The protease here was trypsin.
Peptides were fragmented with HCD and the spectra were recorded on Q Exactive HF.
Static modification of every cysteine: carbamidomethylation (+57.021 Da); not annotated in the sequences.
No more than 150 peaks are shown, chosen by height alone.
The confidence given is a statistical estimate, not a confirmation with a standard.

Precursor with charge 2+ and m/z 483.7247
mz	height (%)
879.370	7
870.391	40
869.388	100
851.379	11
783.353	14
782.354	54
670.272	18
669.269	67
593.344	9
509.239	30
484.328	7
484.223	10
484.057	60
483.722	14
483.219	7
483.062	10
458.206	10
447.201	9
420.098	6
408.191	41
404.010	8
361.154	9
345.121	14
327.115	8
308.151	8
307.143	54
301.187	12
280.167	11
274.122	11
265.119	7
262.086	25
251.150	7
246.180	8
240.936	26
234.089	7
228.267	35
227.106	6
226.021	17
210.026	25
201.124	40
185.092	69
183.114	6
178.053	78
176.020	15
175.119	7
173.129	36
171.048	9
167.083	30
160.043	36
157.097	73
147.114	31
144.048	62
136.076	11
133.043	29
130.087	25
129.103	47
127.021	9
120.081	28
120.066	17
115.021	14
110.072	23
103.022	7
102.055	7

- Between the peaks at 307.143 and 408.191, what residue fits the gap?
  Gap 101.048: threonine (T), residue mass 101.048.

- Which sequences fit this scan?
  PSICTTCK - 99%

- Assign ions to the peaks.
  869.388: y7 | 157.097: a2 | 185.092: b2 | 669.269: y5 | 307.143: y2 | 782.354: y6 | 129.103: y1-H2O | 408.191: y3 | 870.391: y7 M+1 | 201.124: internal-SI | 173.129: internal-SI-CO | 147.114: y1 | 509.239: y4 | 167.083: b2-H2O | 133.043: immonium C(cam) | 130.087: y1-NH3 | 262.086: internal-CT | 670.272: y5 M+1 | 783.353: y6 M+1 | 483.722: prec++ | 851.379: y7-H2O | 280.167: b3-H2O | 274.122: internal-IC | 458.206: b4 | 484.223: prec++ M+1 | 361.154: internal-SIC | 234.089: internal-CT-CO | 183.114: internal-SI-H2O

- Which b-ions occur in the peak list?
  b2 and b4.